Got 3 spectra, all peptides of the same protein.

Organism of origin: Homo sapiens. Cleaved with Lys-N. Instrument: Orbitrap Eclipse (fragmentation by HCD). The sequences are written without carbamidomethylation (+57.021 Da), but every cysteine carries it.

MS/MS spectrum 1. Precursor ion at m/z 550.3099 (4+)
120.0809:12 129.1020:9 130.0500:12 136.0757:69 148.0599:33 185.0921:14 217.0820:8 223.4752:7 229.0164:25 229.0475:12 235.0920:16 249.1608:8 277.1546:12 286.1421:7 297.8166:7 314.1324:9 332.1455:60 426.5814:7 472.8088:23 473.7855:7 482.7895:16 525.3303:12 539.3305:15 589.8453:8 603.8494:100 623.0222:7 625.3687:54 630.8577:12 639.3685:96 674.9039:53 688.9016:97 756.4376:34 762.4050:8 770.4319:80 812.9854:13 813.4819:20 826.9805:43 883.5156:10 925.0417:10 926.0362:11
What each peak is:
148.0599  y1 +E
235.0920  y2 +S
332.1455  y3 +P
482.7895  b8^2
539.3305  b9^2 +L
603.8494  b10^2 +E
639.3685  b11^2 +A
426.5814  b11^3
688.9016  b12^2 +V
770.4319  b13^2 +Y
826.9805  b14^2 +L
883.5156  b15^2 +I
623.0222  b16^3 +T
130.0500  y1-18
217.0820  y2-18
314.1324  y3-18
473.7855  b8-18^2
630.8577  b11-17^2
925.0417  b16-18^2
185.0921  internal-PS
249.1608  internal-YL-28
277.1546  internal-YL
136.0757  Y immonium
Potential peptides:
  KRREPLPSLEAVYLITPSE, very strong

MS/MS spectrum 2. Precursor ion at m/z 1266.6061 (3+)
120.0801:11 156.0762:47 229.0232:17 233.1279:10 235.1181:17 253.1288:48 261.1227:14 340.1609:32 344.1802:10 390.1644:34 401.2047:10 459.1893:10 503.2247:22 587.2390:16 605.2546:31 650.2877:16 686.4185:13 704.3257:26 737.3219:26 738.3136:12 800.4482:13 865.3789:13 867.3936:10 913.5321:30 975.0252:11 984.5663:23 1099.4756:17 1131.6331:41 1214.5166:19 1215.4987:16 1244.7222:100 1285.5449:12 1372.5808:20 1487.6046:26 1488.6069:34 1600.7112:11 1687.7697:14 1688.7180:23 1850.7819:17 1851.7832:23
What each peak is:
156.0762  y1 +H
253.1288  y2 +P
340.1609  y3 +S
503.2247  y4 +Y
650.2877  y5 +F
737.3219  y6 +S
865.3789  y7 +Q
1099.4756  y9 +SF
1214.5166  y10 +D
1285.5449  y11 +A
1372.5808  y12 +S
1487.6046  y13 +D
1850.7819  y16 +YSL
800.4482  b7
913.5321  b8 +I
984.5663  b9 +A
1131.6331  b10 +F
1244.7222  b11 +L
235.1181  y2-18
233.1279  internal-PY-28
261.1227  internal-PY
344.1802  internal-LTE
390.1644  internal-PYE
605.2546  internal-PYESQ
704.3257  internal-PYESQV
120.0801  F immonium
1488.6069  y13+i
1851.7832  y16+i
Potential peptides:
  KTLTEINIAFLPYESQVYSLDSADSFQSFYSPH, very strong

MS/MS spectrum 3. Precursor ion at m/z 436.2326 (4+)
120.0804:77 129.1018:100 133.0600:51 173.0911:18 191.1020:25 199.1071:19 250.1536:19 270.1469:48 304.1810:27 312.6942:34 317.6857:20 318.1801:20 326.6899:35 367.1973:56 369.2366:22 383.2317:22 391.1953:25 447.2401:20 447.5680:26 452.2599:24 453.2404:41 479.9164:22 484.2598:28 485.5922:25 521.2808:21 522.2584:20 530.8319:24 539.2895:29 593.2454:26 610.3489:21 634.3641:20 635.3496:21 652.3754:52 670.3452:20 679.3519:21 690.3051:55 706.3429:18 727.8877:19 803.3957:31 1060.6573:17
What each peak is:
191.1020  y2 +TA
452.2599  b4
539.2895  b5 +S
270.1469  b5^2
652.3754  b6 +L
326.6899  b6^2
383.2317  b7^2 +I
484.2598  b9^2 +SD
679.3519  b12^2 +FKD
453.2404  b12^3
727.8877  b13^2 +P
485.5922  b13^3
173.0911  y2-18
367.1973  y4-18
199.1071  b2-17
521.2808  b5-18
522.2584  b5-17
634.3641  b6-18
635.3496  b6-17
317.6857  b6-18^2
318.1801  b6-17^2
670.3452  b12-18^2
391.1953  internal-DFK
120.0804  F immonium
Potential peptides:
  KSVHSLISDFKDPPTA, very strong

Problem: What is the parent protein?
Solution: Syntaxin-binding protein 1 (STXBP1, P61764).

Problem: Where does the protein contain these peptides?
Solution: KRREPLPSLEAVYLITPSE (63-81), KSVHSLISDFKDPPTA (82-97), KTLTEINIAFLPYESQVYSLDSADSFQSFYSPH (128-160).

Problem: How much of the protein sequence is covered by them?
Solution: In residues: 68 of 594, or 11%.